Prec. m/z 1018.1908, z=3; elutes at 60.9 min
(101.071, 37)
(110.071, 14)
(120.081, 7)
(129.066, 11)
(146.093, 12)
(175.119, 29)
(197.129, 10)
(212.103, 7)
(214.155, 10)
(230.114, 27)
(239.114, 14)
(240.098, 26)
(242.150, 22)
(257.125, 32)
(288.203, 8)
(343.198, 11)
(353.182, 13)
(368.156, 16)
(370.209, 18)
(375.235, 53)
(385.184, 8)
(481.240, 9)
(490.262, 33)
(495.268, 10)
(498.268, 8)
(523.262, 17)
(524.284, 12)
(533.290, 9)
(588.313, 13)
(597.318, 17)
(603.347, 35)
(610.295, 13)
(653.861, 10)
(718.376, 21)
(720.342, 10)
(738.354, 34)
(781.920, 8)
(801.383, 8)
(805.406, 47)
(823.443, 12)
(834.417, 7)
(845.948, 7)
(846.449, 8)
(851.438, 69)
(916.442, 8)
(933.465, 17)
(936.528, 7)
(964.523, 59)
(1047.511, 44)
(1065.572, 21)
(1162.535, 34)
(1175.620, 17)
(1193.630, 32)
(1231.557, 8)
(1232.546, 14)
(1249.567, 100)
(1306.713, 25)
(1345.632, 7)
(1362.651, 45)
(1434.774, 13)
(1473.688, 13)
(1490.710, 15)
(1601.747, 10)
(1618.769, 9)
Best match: ISNAHSQLLTQLQQQLSDNQSDIDSLR 90%
Chemical formula: C126H210N40O48
Calculated monoisotopic mass: 3051.5221 Da
Mass error: +9.3 ppm
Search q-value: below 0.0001
Assignments: {"1249.57": "y11", "851.44": "b8", "964.52": "b9", "375.24": "y3", "805.41": "y7", "1362.65": "y12", "1047.51": "y9", "101.07": "Q immonium", "603.35": "y5", "1162.54": "y10", "738.35": "b7", "490.26": "y4", "1193.63": "b11", "257.13": "int(QQ)", "175.12": "y1", "230.11": "int(TQ)", "1306.71": "b12", "242.15": "int(QL)", "718.38": "y6", "1065.57": "b10", "370.21": "int(QLQ)", "523.26": "b5", "1175.62": "b11-H2O", "933.47": "y8", "597.32": "b11++", "1490.71": "y13", "110.07": "H immonium", "1232.55": "y11-NH3", "588.31": "b11-H2O++", "610.30": "b6", "1473.69": "y13-NH3", "1434.77": "b13", "823.44": "a8", "524.28": "b10-H2O++", "343.20": "int(LTQ)", "720.34": "b7-H2O", "495.27": "a5", "653.86": "b12++", "214.16": "int(QL-CO)", "1601.75": "y14-NH3", "1618.77": "y14", "533.29": "b10++", "846.45": "b15++ iso1", "498.27": "int(QLQQ)", "781.92": "b14++", "916.44": "y8-NH3", "288.20": "y2", "385.18": "int(QQQ)", "1231.56": "y11-H2O", "212.10": "int(TQ-H2O)", "834.42": "b8-NH3", "1345.63": "y12-NH3", "936.53": "a9", "845.95": "b15++"}

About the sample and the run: Proteins were proteolysed with trypsin. The spectra were recorded with HCD fragmentation.